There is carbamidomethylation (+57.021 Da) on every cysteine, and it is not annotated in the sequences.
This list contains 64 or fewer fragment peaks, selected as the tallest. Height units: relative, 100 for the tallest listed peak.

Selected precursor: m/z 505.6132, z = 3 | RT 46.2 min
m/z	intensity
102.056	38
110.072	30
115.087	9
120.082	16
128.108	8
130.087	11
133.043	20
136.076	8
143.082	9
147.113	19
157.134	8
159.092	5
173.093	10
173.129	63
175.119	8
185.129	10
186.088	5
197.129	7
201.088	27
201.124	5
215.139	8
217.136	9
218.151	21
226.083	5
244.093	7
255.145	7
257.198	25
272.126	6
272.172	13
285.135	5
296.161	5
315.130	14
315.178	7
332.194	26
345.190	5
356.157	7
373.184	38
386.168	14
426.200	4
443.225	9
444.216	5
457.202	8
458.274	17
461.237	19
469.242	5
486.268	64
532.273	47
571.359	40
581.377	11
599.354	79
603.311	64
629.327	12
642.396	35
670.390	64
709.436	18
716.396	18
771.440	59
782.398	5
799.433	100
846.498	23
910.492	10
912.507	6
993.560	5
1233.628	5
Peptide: RSELLAELAAENAK
Certainty: 99%
Modifications: none
Calculated mass: 1513.8100 Da
Cleavages seen: 11 of 13
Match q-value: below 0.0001
Protein: Band 7 domain-containing protein (FUT82_07710, A0A0B7H018)
Protein positions: 221-234
Observed mass: 1513.818 Da
Order taken from the database: R1-E3
Peak assignments:
b7: 799.433
b5: 599.354
b6: 670.390
y6: 603.311
b4: 486.268
a7: 771.440
y5: 532.273
a5: 571.359
b3: 373.184
immonium E: 102.056
a6: 642.396
internal-AE: 201.088
y3: 332.194
y2: 218.151
y1: 147.113
y4: 461.237
y7: 716.396
a4: 458.274
internal-AEN: 315.130
internal-AAEN: 386.168
y1-NH3: 130.087
internal-AE-CO: 173.093
internal-LA: 185.129
y4-H2O: 443.225
internal-AA: 143.082
internal-AA-CO: 115.087
internal-LA-CO: 157.134
internal-EN: 244.093
b3-NH3: 356.157
internal-AAE: 272.126
internal-NA: 186.088
y2-NH3: 201.124
b4-NH3: 469.242
a3: 345.190
internal-EN-H2O: 226.083

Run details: The sample: material: cell pellet. For digestion, trypsin was used. Spectra from Q Exactive.